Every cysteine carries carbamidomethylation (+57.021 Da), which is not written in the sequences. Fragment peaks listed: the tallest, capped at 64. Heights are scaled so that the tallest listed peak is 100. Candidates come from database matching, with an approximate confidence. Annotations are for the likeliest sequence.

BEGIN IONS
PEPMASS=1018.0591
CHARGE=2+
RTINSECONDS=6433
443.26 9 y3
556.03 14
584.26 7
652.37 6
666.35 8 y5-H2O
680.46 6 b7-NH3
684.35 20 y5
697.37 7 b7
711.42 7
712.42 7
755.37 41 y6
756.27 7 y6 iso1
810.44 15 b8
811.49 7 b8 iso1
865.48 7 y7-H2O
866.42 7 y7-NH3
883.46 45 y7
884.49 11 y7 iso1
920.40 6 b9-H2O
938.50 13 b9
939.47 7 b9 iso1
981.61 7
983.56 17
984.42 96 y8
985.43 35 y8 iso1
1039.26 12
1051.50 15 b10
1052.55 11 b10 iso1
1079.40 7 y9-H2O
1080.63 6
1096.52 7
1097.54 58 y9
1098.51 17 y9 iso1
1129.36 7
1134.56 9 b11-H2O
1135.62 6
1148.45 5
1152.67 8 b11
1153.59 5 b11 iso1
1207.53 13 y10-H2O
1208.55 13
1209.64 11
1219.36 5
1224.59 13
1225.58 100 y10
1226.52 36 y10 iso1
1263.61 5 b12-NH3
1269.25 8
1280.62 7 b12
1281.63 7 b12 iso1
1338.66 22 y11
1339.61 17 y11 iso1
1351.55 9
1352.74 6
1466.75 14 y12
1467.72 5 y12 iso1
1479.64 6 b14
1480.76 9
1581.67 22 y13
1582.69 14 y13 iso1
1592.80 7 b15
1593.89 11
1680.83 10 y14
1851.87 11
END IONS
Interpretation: IIGAVDQIQLTQAQLEER(+10.01), 0.99
Mods: a heavy SILAC label on R18; Calculated monoisotopic mass: 2034.0985 Da; Explained intensity: 79%; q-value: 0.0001; Species: Homo sapiens; Observed mass: 2034.104 Da; Residues whose order the peaks leave open: I1-A4, E16-R18

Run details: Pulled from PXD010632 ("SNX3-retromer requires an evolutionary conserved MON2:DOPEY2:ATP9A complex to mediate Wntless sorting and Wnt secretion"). Species: Homo sapiens. Sample conditions: strain: RPE-1; material: cell lysate; extract: GFP nanotrap immunoprecipitation; silac channels: GFP (light), GFP-SNX3 (medium), GFP-SNX12 (heavy). Enzymatic digestion was performed using trypsin. For these measurements the instrument was LTQ Orbitrap Velos and fragmentation was done by CID. The fragment scans are low resolution (about ±0.5 m/z).